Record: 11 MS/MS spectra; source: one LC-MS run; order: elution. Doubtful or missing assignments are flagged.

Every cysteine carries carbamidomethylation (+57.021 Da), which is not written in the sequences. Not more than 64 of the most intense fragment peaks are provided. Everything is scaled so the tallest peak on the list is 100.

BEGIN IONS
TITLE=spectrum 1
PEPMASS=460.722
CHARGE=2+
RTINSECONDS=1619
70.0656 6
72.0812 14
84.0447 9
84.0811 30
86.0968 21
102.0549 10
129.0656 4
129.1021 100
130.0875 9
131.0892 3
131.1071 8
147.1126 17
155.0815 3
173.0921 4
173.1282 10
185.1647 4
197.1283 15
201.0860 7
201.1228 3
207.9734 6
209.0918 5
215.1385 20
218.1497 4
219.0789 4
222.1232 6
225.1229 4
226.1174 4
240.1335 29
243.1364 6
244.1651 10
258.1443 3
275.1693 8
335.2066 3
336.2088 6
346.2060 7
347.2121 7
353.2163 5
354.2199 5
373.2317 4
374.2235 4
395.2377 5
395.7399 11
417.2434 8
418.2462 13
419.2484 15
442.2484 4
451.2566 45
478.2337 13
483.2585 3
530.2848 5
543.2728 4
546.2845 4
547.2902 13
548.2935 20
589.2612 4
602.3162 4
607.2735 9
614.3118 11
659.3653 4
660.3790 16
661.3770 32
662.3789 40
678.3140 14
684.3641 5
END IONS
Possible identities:
  ELAESM[Oxidation]PK (80%)
Marked peaks:
70.07	Imm-P
84.04	Imm-E-H2O
84.08	Imm-K-NH3
86.10	Imm-L/I
102.05	a1
129.10	y1-H2O
130.09	y1-NH3
147.11	y1
215.14	a2
225.12	b2-H2O
243.14	b2
244.17	y2
478.23	y4
589.26	y5-H2O
607.27	y5
614.31	y6-CH4SO
678.31	y6

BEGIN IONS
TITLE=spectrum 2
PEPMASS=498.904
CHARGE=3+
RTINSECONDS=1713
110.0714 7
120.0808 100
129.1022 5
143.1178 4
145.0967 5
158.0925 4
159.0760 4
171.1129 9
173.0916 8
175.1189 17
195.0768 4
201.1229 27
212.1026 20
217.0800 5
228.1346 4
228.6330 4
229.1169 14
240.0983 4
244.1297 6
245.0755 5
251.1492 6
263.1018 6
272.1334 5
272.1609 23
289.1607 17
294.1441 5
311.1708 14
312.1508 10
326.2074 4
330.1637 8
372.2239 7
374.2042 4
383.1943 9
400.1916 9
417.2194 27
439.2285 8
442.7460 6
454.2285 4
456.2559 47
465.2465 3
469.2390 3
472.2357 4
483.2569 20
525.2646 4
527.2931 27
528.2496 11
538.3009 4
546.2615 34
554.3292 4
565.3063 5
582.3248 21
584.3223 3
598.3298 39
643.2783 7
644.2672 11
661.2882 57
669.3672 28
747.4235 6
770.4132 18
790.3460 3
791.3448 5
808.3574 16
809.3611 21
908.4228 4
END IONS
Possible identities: not identified
A peptide near this m/z would explain some peaks: DLTAAAPPSR, charge 2, m/z 499.77; its peaks: y1 175.12, b2 229.12, b3 330.16, y4 456.26, y5 527.29, y6 598.33, y7 669.37, y8 770.41

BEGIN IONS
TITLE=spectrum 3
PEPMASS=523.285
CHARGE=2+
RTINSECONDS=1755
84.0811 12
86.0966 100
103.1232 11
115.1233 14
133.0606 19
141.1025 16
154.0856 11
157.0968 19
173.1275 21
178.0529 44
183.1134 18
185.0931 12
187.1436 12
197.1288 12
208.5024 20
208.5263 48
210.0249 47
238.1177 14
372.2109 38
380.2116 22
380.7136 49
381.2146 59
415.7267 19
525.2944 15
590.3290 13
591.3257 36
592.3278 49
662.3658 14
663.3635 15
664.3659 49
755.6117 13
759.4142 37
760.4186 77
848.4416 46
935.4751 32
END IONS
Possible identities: none found

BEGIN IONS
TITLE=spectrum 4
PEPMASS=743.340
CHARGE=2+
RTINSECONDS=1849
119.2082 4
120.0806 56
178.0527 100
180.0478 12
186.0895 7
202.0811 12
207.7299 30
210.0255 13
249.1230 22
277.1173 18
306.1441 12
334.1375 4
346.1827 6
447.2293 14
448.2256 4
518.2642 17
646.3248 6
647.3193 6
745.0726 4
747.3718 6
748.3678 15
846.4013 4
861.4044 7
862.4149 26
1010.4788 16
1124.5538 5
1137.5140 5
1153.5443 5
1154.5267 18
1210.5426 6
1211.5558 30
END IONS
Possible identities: not identified

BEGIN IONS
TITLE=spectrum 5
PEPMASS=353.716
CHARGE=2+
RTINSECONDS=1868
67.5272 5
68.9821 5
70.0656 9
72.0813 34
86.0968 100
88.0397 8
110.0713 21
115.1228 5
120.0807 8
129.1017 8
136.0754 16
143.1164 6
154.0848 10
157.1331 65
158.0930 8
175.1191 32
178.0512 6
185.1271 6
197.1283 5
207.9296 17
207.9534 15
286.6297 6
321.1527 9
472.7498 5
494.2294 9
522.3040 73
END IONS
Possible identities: no confident match

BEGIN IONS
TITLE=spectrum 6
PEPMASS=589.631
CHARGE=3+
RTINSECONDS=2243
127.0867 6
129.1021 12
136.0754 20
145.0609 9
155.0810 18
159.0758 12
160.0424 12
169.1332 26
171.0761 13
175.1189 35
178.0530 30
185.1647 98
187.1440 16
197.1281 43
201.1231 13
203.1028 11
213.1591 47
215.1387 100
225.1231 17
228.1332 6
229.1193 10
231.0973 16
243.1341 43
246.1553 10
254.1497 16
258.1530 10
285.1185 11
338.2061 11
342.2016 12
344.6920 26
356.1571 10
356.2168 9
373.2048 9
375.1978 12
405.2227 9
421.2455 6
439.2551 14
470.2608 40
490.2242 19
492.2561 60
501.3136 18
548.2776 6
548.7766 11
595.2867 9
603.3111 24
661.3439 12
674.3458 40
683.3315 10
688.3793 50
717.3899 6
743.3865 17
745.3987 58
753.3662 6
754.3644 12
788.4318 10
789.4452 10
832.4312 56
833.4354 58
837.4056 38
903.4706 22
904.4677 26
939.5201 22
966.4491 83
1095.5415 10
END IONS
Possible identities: no reliable match
A peptide near this m/z would explain some peaks: LVEYALDEAR, charge 2, m/z 589.81; its peaks: y1 175.12, b2 213.16, y2 246.16, b3 342.20, y3 375.20, y4 490.22, y5 603.31, y6 674.35, y7 837.41, y8 966.45

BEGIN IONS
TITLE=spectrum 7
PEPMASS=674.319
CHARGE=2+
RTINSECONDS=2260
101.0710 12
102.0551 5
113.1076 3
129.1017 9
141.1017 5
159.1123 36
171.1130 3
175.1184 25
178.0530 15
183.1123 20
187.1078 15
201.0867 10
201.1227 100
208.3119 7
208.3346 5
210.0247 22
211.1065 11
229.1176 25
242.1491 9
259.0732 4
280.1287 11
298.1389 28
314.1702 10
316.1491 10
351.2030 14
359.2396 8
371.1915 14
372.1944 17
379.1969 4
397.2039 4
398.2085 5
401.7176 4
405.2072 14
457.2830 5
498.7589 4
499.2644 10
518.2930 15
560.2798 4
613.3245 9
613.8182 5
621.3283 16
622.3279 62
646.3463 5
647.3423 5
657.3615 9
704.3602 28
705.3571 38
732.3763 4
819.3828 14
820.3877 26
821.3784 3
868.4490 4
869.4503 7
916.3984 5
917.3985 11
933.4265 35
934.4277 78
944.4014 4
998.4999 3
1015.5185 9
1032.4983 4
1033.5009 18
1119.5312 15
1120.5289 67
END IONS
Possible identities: unidentified

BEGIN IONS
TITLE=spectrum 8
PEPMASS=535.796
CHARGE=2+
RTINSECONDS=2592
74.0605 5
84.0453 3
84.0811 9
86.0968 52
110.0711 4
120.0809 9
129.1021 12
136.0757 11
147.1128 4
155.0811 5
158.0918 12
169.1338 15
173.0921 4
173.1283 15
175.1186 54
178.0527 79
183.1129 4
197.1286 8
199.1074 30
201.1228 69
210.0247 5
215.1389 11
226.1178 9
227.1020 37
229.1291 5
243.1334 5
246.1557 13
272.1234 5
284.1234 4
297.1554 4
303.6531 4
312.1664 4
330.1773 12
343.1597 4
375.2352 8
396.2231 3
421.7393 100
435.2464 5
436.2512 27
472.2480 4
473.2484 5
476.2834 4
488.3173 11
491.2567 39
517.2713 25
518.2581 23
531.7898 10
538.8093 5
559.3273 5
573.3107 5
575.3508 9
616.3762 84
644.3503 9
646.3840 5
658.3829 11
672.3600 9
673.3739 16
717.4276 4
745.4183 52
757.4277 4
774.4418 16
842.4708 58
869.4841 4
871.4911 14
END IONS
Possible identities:
  DLPEGALVTR (95%)
Marked peaks:
74.06	Imm-T
84.05	Imm-E-H2O
86.10	Imm-L/I
158.09	y1-NH3
175.12	y1
199.11	internal PE-CO
201.12	a2
227.10	internal PE
284.12	internal PEG
375.24	y3
421.74	y8++
488.32	y4
616.38	y6
745.42	y7
842.47	y8

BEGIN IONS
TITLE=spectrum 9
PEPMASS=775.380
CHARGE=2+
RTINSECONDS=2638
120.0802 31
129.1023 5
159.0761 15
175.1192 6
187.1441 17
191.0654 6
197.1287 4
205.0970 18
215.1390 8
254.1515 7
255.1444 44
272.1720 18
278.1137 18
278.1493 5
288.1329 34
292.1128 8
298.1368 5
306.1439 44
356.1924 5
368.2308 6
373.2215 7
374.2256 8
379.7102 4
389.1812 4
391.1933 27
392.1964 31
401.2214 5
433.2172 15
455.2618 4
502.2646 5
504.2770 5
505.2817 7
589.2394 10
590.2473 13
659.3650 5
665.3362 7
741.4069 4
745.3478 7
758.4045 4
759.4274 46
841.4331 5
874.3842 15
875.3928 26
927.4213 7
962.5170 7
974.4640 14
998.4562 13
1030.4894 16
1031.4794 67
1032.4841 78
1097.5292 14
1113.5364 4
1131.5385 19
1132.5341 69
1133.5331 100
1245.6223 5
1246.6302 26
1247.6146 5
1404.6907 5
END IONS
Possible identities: no confident match

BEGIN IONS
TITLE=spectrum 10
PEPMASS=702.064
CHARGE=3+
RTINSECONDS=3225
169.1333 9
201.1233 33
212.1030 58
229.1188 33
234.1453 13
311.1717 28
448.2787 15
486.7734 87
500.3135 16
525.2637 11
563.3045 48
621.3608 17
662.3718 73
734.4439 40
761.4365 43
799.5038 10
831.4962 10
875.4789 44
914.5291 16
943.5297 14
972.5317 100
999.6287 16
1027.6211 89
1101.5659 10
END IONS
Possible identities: not identified

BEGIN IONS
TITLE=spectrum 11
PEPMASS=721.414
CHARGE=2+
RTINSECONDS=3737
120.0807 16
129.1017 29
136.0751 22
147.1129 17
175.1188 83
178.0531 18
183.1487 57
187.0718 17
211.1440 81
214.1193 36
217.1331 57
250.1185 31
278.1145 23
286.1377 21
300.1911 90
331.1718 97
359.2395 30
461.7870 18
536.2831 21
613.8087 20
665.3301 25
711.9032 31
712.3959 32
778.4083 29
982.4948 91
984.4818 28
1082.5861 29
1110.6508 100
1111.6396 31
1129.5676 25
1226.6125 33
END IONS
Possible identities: not identified
A peptide near this m/z would explain some peaks: VNPFGFIETPYR, charge 2, m/z 720.37; its peaks: y1 175.12, b2 214.12, y4 536.28, y5 665.33, y6 778.41, y8 982.49, y9 1129.57, y10 1226.61

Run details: Organism(s): Amycolatopsis mediterranei S699. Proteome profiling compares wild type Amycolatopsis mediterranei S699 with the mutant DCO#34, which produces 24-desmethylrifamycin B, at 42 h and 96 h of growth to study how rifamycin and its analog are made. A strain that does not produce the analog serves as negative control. Conditions of this sample: material: cells. The proteins were cleaved with trypsin. Instrument for these spectra: Q Exactive.